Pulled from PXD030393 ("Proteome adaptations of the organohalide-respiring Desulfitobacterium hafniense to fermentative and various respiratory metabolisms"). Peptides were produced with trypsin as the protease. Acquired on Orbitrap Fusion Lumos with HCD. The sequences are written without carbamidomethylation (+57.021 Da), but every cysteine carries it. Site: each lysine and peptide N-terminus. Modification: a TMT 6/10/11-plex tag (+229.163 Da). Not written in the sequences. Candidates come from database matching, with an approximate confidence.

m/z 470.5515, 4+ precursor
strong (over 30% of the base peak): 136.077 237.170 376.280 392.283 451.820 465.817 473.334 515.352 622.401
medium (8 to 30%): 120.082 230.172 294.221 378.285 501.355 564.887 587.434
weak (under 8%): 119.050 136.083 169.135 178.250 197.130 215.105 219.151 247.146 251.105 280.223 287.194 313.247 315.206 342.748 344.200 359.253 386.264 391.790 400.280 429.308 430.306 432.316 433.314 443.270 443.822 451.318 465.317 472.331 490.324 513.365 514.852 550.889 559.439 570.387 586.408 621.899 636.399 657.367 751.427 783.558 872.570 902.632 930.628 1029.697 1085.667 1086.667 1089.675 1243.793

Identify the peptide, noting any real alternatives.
{"KPVFVVDYPK": "99%"}

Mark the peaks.
376.280 y1 +K; 473.334 y2 +P; 237.170 y2++; 636.399 y3 +Y; 751.427 y4 +D; 587.434 b1 +K; 294.221 b1++; 342.748 b2++ +P; 783.558 b3 +V; 392.283 b3++; 930.628 b4 +F; 465.817 b4++; 1029.697 b5 +V; 515.352 b5++; 564.887 b6++ +V; 1243.793 b7 +D; 622.401 b7++; 359.253 y1-NH3; 559.439 a1; 902.632 a4; 169.135 internal PV-CO; 197.130 internal PV; 215.105 internal VD; 219.151 internal VF-CO; 247.146 internal VF; 344.200 internal PVF; 443.270 internal PVFV; 657.367 internal PVFVVD; 120.082 Imm-F; 136.077 Imm-Y; 230.172 cleaved tag

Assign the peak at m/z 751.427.
That's y4 at m/z 751.427, in other words the last 4 residues (DYPK), charge 1+.